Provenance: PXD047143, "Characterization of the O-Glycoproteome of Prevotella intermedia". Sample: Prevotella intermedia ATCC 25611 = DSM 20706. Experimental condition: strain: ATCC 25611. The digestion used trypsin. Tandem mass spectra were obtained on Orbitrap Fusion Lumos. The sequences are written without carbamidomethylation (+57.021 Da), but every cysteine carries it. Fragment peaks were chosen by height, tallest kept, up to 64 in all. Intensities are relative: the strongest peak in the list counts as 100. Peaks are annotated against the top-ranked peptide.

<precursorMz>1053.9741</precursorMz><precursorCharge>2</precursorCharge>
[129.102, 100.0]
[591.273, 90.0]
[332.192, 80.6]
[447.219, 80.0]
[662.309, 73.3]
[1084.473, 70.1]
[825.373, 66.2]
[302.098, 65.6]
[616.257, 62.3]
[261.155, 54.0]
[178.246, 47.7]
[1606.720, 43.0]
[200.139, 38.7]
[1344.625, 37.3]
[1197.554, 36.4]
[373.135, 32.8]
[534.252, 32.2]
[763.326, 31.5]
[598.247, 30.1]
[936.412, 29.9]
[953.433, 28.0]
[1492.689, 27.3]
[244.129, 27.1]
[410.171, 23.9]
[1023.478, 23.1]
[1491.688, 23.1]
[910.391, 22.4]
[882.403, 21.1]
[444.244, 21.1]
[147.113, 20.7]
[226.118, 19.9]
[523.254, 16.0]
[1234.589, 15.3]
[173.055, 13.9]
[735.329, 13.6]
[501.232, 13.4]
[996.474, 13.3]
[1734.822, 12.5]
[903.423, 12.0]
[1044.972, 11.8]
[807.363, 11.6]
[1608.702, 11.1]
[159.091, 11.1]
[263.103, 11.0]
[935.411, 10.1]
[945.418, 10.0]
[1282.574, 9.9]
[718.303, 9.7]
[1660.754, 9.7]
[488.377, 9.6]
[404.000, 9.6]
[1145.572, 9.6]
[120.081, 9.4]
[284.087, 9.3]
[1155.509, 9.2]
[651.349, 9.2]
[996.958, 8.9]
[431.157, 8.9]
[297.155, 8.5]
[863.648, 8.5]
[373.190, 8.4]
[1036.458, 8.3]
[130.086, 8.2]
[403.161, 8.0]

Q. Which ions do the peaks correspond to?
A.
ion	m/z
y1	147.113
y2	261.155
y3	332.192
y4	447.219
y5	534.252
y6	591.273
y7	662.309
y8	825.373
y9	953.433
y10	1084.473
y11	1197.554
y12	1344.625
y13	1491.688
y14	1606.720
y15	1734.822
y16 2+	903.423
b2	173.055
b3	302.098
b4	373.135
b5	501.232
b6	616.257
b7	763.326
b8	910.391
b9	1023.478
b11	1282.574
y1-H2O	129.102
y1-NH3	130.086
y2-NH3	244.129
y8-H2O	807.363
y9-NH3	936.412
b3-H2O	284.087
b6-H2O	598.247
a7	735.329
a8	882.403
prec-H2O 2+	1044.972
int(AK)	200.139
int(DF)	263.103
int(LMQ)	373.190
int(DFF)	410.171
int(DFFL)	523.254
F immonium	120.081
y13 iso1	1492.689

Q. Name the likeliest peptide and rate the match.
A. DGEAKDFFLMQYAGSN(deam)ANK
Probability correct: 99%

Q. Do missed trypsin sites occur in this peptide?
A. 1 missed: after K5.

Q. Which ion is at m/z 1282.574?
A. m/z 1282.574 is identified as b11, representing the first 11 residues (DGEAKDFFLMQ), charge 1+.